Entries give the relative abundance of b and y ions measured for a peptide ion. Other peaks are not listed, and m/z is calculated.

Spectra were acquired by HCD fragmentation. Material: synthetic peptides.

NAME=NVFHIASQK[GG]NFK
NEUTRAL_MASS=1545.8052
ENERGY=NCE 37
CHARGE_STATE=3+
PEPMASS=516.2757
Mass;Relative;Annotation
147.11;610;y1
214.12;280;b2
294.18;490;y2
361.19;70;b3
385.20;60;b7 2+
408.22;600;y3
498.25;340;b4
593.82;250;y9 2+
611.33;120;b5
650.36;610;y4
667.35;110;y10 2+
682.37;140;b6
769.40;70;b7
778.42;130;y5
865.45;470;y6
936.49;1000;y7
1049.57;680;y8

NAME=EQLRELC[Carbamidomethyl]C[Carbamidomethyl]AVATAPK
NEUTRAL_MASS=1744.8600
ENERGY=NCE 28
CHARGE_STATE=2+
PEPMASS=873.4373
Mass;Relative;Annotation
147.11;70;y1
244.17;1000;y2
258.11;20;b2
315.20;200;y3
371.19;20;b3
416.25;160;y4
487.29;160;y5
527.29;30;b4
545.24;30;b8 2+
580.76;230;b9 2+
586.36;30;y6
630.30;190;b10 2+
665.82;50;b11 2+
716.34;50;b12 2+
769.42;30;b6
808.92;100;y14 2+
817.42;20;y8
929.45;20;b7
1089.48;20;b8
1160.52;100;b9
1219.58;20;y11
1259.59;140;b10
1330.62;130;b11
1431.67;110;b12
1502.71;630;b13

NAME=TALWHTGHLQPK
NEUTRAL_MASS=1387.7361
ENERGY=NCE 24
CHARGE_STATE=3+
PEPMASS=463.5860
Mass;Relative;Annotation
147.11;20;y1
173.09;400;b2
244.17;160;y2
286.18;40;b3
372.22;20;y3
390.72;30;y7 2+
452.72;10;b8 2+
459.25;310;y8 2+
485.31;40;y4
552.29;430;y9 2+
573.30;10;b10 2+
608.83;1000;y10 2+
621.82;10;b11 2+
622.37;10;y5
644.35;290;y11 2+
679.39;50;y6
780.44;100;y7
917.50;60;y8

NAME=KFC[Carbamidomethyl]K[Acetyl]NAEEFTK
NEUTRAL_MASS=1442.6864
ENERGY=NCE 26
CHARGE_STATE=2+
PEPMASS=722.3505
Mass;Relative;Annotation
147.11;494;y1
248.16;675;y2
276.17;229;b2
395.23;470;y3
436.20;60;b3
524.27;337;y4
525.24;84;b8 2+
584.77;337;y9 2+
606.31;84;b4
649.30;205;b10 2+
653.31;205;y5
658.30;530;y10 2+
720.35;60;b5
724.35;205;y6
791.39;157;b6
838.39;361;y7
920.43;386;b7
1008.50;337;y8
1049.47;795;b8
1168.53;892;y9
1196.54;602;b9
1297.59;470;b10
1315.60;1000;y10

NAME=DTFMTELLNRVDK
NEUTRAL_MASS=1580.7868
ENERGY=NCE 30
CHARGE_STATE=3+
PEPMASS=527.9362
Mass;Relative;Annotation
147.11;150;y1
217.08;260;b2
262.14;90;y2
364.15;30;b3
429.26;120;y7 2+
493.79;150;y8 2+
544.31;750;y9 2+
609.83;840;y10 2+
631.35;200;y5
683.36;1000;y11 2+
733.89;40;y12 2+
744.44;230;y6
857.52;190;y7
986.56;150;y8
1087.61;180;y9

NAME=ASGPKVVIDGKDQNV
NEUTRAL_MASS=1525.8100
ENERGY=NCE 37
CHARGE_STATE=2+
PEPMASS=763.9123
Mass;Relative;Annotation
118.09;60;y1
159.08;60;b2
216.10;30;b3
232.13;200;y2
313.15;100;b4
360.19;80;y3
434.25;40;b9 2+
441.25;330;b5
540.31;1000;b6
584.32;620;b12 2+
603.31;80;y5
639.38;790;b7
648.35;280;b13 2+
660.33;210;y6
705.37;110;b14 2+
728.39;50;y14 2+
752.47;460;b8
775.36;200;y7
867.49;550;b9
888.44;180;y8
924.51;300;b10
987.51;180;y9
1052.61;80;b11
1086.58;70;y10
1167.64;120;b12

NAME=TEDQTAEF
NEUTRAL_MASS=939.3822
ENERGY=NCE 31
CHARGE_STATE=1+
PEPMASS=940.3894
Mass;Relative;Annotation
231.10;1000;b2
295.13;100;y2
346.12;930;b3
467.21;90;y4
474.18;580;b4
575.23;480;b5
646.27;310;b6
775.31;80;b7